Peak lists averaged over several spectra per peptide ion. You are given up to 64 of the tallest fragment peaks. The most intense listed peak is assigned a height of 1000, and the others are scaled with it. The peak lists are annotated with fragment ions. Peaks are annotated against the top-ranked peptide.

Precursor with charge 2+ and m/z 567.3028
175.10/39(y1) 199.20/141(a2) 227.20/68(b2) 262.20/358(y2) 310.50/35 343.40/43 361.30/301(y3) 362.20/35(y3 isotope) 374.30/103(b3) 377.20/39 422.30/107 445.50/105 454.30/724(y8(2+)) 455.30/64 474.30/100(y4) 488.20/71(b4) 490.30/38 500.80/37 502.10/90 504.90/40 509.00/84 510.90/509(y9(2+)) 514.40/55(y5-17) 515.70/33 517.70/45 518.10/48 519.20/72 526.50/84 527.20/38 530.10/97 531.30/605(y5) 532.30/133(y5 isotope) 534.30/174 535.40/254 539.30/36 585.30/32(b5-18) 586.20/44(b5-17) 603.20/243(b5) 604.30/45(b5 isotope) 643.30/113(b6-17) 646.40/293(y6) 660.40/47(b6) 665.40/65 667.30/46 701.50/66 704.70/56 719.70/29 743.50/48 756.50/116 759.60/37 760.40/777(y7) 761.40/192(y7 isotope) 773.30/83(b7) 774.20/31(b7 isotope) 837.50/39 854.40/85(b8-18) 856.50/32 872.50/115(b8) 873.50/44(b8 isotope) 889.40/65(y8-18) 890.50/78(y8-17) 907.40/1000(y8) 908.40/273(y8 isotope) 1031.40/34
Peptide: LLM[Oxidation]NDGLVSR
Assignment confidence: 0.99
Other possibilities: none
Elemental formula: C47H84N14O16S
Calculated monoisotopic mass: 1132.5910 Da
Cleavages seen: 9 of 9

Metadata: The material is from Escherichia coli. Fragmentation: CID. Fragment masses are of low resolution, good to about 0.5 m/z.